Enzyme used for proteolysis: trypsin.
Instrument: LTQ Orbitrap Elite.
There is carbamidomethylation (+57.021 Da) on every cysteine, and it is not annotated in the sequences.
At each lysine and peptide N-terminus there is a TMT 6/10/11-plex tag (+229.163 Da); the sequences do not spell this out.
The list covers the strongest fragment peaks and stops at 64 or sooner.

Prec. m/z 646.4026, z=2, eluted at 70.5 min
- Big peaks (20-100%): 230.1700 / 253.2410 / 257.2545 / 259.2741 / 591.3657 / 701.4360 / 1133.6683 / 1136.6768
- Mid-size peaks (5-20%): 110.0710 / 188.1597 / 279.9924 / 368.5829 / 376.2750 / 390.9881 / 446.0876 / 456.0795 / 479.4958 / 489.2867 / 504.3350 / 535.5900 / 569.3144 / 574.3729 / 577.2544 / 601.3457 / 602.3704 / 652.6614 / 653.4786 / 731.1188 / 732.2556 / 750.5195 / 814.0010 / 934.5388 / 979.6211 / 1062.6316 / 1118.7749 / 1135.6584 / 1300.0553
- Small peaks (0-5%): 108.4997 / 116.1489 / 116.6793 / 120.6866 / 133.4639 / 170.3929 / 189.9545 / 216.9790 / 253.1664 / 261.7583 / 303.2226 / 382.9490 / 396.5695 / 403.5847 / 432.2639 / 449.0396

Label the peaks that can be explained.
m/z 376.2750: y1
m/z 504.3350: y2
m/z 591.3657: y3
m/z 432.2639: b2
m/z 489.2867: b3
m/z 602.3704: b4
m/z 701.4360: b5
m/z 303.2226: a1
m/z 574.3729: a4
m/z 230.1700: intact tag

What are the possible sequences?
1. TTGIVSQK, 0.98

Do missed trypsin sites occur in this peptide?
The peptide contains none.

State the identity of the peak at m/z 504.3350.
m/z: 504.3350 | Ion: y2 | Description: the last 2 residues (QK), charge 1+